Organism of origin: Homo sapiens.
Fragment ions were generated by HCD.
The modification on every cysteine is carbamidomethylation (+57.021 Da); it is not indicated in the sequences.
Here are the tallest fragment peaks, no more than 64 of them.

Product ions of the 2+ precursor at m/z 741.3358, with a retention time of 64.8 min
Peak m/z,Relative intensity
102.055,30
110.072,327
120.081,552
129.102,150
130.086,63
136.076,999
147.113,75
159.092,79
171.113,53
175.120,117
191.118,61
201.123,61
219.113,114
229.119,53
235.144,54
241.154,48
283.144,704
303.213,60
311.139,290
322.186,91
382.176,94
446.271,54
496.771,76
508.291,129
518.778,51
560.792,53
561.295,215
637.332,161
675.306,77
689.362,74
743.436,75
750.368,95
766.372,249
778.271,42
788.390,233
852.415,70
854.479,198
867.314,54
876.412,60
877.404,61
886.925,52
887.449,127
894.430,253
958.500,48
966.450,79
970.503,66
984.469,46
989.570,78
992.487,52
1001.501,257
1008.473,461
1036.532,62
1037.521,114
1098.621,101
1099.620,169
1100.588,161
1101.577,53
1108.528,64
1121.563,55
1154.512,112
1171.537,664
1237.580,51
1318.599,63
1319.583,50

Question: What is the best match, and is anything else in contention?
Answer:
* YFYNQEESVRF (prob. 99%)

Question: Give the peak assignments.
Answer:
immonium E 102.055
immonium F 120.081
immonium Y 136.076
a2 283.144
b2 311.139
y2 322.186
y4 508.291
y5 637.332
y6 766.372
y7-H2O 876.412
y7-NH3 877.404
y7 894.430
y8 1008.473
y9-NH3 1154.512
y9 1171.537
y10 1318.599

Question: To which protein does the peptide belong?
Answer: HLA class II histocompatibility antigen, DRB1 beta chain (HLA-DRB1, P01911), residues 59 to 69.

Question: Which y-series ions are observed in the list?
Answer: y2, y4, y5, y6, y7, y8, y9 and y10.